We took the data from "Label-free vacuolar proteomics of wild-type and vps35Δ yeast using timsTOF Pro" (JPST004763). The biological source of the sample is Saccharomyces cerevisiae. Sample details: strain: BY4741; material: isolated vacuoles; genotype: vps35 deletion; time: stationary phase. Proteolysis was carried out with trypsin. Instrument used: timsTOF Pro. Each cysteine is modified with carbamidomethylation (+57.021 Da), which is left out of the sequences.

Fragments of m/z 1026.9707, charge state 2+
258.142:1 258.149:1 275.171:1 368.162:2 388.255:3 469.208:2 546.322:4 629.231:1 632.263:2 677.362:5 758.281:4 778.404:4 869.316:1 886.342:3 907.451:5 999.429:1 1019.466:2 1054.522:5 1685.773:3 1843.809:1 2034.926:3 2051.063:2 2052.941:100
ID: FGYTCEQLFETMSALQK
Certainty: very strong
Could also be: none
Modifications: only the fixed ones
Calculated monoisotopic mass: 2051.9332 Da
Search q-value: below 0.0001
Organism: Saccharomyces cerevisiae
Measured neutral mass: 2051.927 Da
What each peak is: 2052.941 (parent) | 1054.522 (y9) | 907.451 (y8) | 677.362 (y6) | 546.322 (y5) | 758.281 (b6) | 778.404 (y7) | 388.255 (y3) | 1685.773 (y14) | 886.342 (b7) | 469.208 (b4) | 368.162 (b3) | 629.231 (b5) | 258.142 (y2-NH3) | 275.171 (y2) | 869.316 (b7-NH3) | 999.429 (b8)